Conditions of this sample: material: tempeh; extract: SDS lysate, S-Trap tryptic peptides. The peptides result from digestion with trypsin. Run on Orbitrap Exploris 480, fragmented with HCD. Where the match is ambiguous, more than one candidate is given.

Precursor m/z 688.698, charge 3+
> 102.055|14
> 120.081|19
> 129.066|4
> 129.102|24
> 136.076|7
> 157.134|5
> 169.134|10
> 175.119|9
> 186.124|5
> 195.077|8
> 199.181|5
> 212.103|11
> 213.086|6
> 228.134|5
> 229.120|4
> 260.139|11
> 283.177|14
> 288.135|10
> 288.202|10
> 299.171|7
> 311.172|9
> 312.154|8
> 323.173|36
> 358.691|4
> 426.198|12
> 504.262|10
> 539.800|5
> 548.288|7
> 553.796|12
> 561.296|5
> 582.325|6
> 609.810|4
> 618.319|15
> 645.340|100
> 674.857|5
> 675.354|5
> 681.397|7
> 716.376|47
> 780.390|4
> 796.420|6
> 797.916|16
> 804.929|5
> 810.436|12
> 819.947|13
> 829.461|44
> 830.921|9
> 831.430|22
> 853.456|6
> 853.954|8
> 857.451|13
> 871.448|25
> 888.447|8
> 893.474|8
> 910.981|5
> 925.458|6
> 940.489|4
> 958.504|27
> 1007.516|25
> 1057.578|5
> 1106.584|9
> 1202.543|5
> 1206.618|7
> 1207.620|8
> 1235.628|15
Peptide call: GGPVDPKELNVELAPMEIR 0.99
Modified residues: none
Formula: C90H150N24O29S
Calculated monoisotopic mass: 2063.0721 Da
Intensity explained: 64%
Precursor neutral mass: 2063.072 Da
Order not shown by the fragments: G1-P3, P6-E8, M16-E17
Identified fragments: {"175.12": "y1", "288.20": "y2", "548.29": "y4", "645.34": "y5", "323.17": "y5^2", "716.38": "y6", "358.69": "y6^2", "829.46": "y7", "958.50": "y8", "1057.58": "y9", "819.95": "y14^2", "212.10": "b3", "311.17": "b4", "426.20": "b5", "780.39": "b8", "893.47": "b9", "1007.52": "b10", "504.26": "b10^2", "1106.58": "b11", "553.80": "b11^2", "1235.63": "b12", "618.32": "b12^2", "674.86": "b13^2", "940.49": "y8-H2O", "609.81": "b12-NH3^2", "283.18": "a4", "213.09": "internal-DP", "228.13": "internal-LN", "229.12": "internal-VE", "312.15": "internal-PVD", "582.33": "internal-PKELN", "681.40": "internal-PKELNV", "102.06": "Imm-E", "675.35": "b13^2 M+1"}